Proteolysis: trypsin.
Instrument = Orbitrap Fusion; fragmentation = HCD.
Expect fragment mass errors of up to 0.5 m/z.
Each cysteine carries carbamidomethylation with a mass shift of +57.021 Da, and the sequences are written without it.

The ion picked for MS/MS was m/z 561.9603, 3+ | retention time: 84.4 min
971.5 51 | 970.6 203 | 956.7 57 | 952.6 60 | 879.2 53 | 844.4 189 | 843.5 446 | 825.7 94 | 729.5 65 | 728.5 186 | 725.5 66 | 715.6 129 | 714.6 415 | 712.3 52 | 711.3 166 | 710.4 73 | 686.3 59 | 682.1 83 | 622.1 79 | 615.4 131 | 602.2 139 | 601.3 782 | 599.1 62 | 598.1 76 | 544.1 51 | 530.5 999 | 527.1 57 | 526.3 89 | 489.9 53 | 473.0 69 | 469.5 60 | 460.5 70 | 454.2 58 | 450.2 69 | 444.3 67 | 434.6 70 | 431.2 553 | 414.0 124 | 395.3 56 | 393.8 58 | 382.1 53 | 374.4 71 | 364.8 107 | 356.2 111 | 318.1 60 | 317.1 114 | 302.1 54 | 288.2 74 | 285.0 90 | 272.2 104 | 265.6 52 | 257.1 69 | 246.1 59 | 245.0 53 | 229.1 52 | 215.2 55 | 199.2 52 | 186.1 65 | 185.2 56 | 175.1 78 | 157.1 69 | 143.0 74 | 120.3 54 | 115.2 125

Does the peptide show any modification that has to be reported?
No, none to report.

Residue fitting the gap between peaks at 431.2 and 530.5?
Peak-to-peak difference 99.3; matches valine (V), residue mass 99.1.

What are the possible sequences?
AADGEGNLLELAVNAAR (confidence 99%)

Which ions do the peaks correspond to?
ion	m/z
y1	175.1
y2	246.1
y3	317.1
y4	431.2
y5	530.5
y6	601.3
y7	714.6
y8	843.5
y9	956.7
b2	143.0
b5	444.3
b7	615.4
b8	728.5
b8(2+)	364.8
b10	970.6
b8-18	710.4
a2	115.2
y6+i	602.2
y7+i	715.6
b8+i	729.5
y8+i	844.4
b10+i	971.5

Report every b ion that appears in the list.
b2, b5, b7, b8 and b10.